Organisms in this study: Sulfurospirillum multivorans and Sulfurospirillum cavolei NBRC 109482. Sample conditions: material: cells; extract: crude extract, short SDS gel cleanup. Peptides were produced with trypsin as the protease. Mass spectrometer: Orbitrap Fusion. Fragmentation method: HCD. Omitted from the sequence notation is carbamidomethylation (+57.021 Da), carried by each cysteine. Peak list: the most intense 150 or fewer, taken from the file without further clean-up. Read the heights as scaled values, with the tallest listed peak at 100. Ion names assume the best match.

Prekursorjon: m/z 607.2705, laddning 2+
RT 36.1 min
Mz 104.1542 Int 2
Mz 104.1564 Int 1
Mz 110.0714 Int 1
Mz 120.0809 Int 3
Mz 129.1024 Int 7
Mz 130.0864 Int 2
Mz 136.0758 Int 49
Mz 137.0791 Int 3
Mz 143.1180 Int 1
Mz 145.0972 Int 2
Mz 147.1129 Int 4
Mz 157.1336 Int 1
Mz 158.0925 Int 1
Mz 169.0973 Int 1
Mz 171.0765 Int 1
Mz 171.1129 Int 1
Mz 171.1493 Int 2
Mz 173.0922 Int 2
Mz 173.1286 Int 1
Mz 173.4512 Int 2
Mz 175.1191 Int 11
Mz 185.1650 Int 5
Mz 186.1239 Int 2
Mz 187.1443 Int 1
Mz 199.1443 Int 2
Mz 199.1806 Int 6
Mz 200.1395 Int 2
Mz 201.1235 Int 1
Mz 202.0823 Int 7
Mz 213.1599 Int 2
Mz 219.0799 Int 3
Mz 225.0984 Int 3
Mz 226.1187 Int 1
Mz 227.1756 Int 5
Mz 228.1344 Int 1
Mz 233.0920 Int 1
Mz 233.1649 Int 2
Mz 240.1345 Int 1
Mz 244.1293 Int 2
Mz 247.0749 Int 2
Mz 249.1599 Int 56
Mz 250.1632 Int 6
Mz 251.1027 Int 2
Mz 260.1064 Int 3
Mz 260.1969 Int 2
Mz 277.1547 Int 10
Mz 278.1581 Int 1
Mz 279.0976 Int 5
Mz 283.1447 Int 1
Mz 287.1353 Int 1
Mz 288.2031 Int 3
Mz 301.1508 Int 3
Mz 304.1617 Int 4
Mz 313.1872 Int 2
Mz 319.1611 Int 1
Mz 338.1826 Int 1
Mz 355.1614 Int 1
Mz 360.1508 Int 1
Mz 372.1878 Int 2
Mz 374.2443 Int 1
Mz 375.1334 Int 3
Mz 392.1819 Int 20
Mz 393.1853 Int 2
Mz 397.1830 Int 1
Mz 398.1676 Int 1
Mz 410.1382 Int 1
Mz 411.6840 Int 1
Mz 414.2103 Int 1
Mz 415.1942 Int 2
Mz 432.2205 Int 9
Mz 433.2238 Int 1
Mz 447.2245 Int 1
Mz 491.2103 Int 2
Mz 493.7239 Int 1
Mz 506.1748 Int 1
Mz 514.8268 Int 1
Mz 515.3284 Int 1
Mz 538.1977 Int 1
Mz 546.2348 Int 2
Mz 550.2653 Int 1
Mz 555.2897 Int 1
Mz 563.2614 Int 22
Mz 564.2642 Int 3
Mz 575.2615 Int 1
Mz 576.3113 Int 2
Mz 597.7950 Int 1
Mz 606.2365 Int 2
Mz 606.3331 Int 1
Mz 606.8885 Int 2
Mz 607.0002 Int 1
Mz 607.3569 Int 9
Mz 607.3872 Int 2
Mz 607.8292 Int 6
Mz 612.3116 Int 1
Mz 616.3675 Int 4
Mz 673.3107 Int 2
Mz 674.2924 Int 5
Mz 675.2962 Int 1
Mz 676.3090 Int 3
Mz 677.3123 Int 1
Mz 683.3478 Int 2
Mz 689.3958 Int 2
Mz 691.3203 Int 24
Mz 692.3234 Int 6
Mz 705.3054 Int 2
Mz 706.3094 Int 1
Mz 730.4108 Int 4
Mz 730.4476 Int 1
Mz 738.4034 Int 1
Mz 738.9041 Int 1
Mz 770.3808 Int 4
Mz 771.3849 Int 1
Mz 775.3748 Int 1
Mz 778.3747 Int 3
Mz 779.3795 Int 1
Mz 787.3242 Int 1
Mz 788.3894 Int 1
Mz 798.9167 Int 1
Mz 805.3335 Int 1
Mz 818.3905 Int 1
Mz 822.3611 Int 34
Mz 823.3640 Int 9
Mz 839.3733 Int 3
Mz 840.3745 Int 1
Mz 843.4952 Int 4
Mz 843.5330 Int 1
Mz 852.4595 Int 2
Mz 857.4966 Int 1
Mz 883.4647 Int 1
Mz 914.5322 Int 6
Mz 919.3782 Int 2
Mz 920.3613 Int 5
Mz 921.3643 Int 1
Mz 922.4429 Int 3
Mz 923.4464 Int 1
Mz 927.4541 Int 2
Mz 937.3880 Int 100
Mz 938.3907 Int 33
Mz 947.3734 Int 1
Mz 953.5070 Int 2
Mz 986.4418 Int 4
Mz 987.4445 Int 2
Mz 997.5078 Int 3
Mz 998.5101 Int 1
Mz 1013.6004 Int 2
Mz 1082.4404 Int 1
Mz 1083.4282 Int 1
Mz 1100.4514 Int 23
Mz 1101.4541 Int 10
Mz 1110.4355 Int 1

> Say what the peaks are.
175.1191 y1, 304.1617 y2, 432.2205 y3, 563.2614 y4, 691.3203 y5, 822.3611 y6, 411.6840 y6++, 937.3880 y7, 1100.4514 y8, 277.1547 b2, 392.1819 b3, 158.0925 y1-NH3, 287.1353 y2-NH3, 414.2103 y3-H2O, 415.1942 y3-NH3, 546.2348 y4-NH3, 673.3107 y5-H2O, 674.2924 y5-NH3, 805.3335 y6-NH3, 919.3782 y7-H2O, 920.3613 y7-NH3, 1082.4404 y8-H2O, 1083.4282 y8-NH3, 249.1599 a2, 219.0799 DM-CO internal, 247.0749 DM internal, 251.1027 YD-CO internal, 260.1064 MQ internal, 279.0976 YD internal, 375.1334 DMQ internal, 410.1382 YDM internal, 506.1748 DMQM internal, 538.1977 YDMQ internal, 136.0758 Imm-Y, 137.0791 Imm-Y M+1, 250.1632 a2 M+1, 278.1581 b2 M+1, 393.1853 b3 M+1, 433.2238 y3 M+1, 564.2642 y4 M+1, 675.2962 y5-NH3 M+1, 692.3234 y5 M+1, 823.3640 y6 M+1, 921.3643 y7-NH3 M+1, 938.3907 y7 M+1, 1101.4541 y8 M+1

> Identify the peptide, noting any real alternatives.
LYDMQMQER - confident
Another precursor seems to contribute: SNVAINPSSVVK, charge 2, m/z 607.84; its peaks: 147.1129 y1, 202.0823 b2, 301.1508 b3, 372.1878 b4, 616.3675 y6, 730.4108 y7, 843.4952 y8, 914.5322 y9, 1013.6004 y10